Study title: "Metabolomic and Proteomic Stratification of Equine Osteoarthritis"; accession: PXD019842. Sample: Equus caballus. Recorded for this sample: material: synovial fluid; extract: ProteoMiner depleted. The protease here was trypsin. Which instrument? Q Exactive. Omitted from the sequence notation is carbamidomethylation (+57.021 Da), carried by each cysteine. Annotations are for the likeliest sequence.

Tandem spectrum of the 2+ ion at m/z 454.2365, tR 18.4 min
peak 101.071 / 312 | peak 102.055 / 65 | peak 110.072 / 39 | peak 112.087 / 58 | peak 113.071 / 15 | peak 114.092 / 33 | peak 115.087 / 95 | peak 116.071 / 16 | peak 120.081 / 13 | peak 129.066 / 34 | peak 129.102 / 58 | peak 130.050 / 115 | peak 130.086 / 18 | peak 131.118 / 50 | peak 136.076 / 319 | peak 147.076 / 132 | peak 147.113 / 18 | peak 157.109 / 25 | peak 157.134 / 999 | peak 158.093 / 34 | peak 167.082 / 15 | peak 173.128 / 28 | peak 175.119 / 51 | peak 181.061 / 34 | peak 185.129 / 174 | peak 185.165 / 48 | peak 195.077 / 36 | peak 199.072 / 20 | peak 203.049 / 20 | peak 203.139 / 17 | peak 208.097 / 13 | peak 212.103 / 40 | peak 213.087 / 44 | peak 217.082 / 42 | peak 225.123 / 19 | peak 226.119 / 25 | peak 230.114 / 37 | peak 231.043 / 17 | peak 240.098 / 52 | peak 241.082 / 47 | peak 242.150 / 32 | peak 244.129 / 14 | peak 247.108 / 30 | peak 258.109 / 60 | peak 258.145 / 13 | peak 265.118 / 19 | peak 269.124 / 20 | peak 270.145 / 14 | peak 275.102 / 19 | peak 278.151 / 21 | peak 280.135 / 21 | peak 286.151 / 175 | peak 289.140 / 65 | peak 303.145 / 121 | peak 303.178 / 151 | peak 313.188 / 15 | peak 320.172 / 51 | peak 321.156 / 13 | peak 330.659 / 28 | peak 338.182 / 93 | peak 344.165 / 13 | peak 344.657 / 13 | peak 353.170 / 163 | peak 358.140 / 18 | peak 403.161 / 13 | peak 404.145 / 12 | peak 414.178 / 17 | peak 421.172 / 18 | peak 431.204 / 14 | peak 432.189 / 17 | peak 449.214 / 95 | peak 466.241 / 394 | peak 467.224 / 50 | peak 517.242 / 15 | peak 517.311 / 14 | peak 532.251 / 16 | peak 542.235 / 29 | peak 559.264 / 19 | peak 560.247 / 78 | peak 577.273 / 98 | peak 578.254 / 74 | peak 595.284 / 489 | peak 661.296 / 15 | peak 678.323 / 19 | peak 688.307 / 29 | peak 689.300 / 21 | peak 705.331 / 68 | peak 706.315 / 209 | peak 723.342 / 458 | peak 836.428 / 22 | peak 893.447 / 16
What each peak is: Imm-Q (101.071), Imm-E (102.055), Imm-R-NH3 (112.087), y1-H2O (129.066), y1-NH3 (130.050), Imm-Y (136.076), y1 (147.076), a2 (157.134), b2 (185.129), int. QE-CO (230.114), int. QE-H2O (240.098), int. LQ (242.150), int. QE (258.109), y2-NH3 (286.151), y4-H2O++ (289.140), y2 (303.178), b3 (313.188), int. YR (320.172), y5-H2O++ (353.170), int. QEY-H2O (403.161), int. QEY (421.172), y3-NH3 (449.214), y3 (466.241), y4-H2O (577.273), y4-NH3 (578.254), y4 (595.284), y5-H2O (705.331), y5-NH3 (706.315), y5 (723.342), y6 (836.428)
Candidates:
1) ALQEYRQ, very high
Chemical formula: C39H62N12O13 | Precursor error: +2.8 ppm | Intensity explained: 74% | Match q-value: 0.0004 | Neutral mass: 906.458 Da | Order not fixed by the main ion series: none